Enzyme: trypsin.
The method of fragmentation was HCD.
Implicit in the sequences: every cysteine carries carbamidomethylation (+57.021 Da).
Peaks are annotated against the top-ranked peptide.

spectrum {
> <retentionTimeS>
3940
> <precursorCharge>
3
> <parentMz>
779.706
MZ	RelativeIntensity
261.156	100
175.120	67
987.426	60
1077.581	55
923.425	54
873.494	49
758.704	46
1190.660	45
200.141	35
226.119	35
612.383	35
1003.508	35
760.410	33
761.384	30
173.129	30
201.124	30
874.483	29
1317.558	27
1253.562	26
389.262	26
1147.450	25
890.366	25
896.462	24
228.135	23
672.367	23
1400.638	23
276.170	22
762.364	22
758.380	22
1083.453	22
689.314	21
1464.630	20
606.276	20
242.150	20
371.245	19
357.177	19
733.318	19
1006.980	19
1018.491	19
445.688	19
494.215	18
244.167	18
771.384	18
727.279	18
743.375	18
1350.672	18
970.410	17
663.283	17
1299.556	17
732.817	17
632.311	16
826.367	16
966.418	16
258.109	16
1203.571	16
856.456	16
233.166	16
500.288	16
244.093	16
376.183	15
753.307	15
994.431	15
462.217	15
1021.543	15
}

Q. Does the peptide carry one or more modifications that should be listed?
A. Reportable modification: yes; oxidation on M14.

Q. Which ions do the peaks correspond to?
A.
261.156 y2+
376.183 y3+
606.276 y5+
753.307 y6+
890.366 y7+
445.688 y7++
987.426 y8+
494.215 y8++
1147.450 y9+
1317.558 y11+
1464.630 y12+
732.817 y12++
276.170 b2+
389.262 b3+
760.410 b6+
873.494 b7+
1077.581 b9+
1190.660 b10+
1350.672 b11+
689.314 y6-CH4SO+
826.367 y7-CH4SO+
923.425 y8-CH4SO+
970.410 y8-NH3+
462.217 y8-CH4SO++
1083.453 y9-CH4SO+
1253.562 y11-CH4SO+
1299.556 y11-H2O+
1400.638 y12-CH4SO+
966.418 y16-NH3++
371.245 b3-H2O+
500.288 b4-NH3+
743.375 b6-NH3+
856.456 b7-NH3+
1003.508 b8-NH3+
758.380 p-CH4SO+++
200.141 int NI-CO
228.135 int NI
242.150 int IQ
244.093 int EN
258.109 int QE
357.177 int ENI
733.318 y12++ 13C

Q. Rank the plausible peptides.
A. KFIQENIFGICPHM[+15.9949]TEDNK - near certain

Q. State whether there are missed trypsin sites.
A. 1 missed, following K1.